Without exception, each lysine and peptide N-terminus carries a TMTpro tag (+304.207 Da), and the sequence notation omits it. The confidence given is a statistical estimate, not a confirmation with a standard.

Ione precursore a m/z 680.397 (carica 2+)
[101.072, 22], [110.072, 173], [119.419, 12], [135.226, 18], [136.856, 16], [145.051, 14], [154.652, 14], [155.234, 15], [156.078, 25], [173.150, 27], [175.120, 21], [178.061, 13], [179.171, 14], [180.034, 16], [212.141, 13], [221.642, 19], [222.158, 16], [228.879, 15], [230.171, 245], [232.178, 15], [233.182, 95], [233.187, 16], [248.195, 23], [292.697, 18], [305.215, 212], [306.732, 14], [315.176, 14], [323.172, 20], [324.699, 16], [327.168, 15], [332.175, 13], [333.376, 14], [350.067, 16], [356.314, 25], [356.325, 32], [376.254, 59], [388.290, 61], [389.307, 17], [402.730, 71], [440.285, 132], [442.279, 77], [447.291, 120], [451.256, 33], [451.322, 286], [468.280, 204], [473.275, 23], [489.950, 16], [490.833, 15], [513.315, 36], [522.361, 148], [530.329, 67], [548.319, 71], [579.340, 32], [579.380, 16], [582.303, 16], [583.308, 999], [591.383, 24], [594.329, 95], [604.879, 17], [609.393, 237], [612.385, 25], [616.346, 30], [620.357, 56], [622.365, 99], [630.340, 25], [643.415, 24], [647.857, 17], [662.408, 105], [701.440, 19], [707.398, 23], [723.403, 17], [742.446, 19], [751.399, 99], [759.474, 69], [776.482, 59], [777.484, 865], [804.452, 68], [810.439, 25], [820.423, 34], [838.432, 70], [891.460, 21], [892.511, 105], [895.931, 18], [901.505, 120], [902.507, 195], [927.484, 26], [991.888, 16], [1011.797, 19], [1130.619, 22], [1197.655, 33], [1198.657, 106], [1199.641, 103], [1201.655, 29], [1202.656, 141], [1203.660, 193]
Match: YDPASAK (highly likely, 95%)
Monoisotopic mass: 1358.7691 Da
Bond coverage: 5 of 6
Species: Mus musculus
Explained peaks: tag ion = 305.215 | int. PASA = 327.168 | a1 = 440.285 | y1 = 451.322 | b1 = 468.280 | y2 = 522.361 | b2 = 583.308 | y3-H2O = 591.383 | y3 = 609.393 | a4 = 723.403 | b4 = 751.399 | y5-H2O = 759.474 | y5 = 777.484 | a5 = 810.439 | b5-H2O = 820.423 | b5 = 838.432 | b6-H2O = 891.460 | y6 = 892.511
Probable co-eluting peptide: AAM(ox)LGQEDPPQHGLPR, 3+, precursor 679.69. Ions: y1 = 175.120 | y4 = 442.279 | b2 = 447.291 | y5 = 579.340 | b3 = 594.329 | y6 = 707.398 | y7 = 804.452 | y8 = 901.505

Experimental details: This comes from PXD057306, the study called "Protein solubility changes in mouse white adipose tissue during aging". The sample comes from Mus musculus. Sample details: run type: fraction series; material: white adipose tissue; fraction: basic pH reverse phase fraction 26. The enzyme used for digestion was trypsin. Peptides were fragmented with HCD and the spectra were recorded on Q Exactive HF.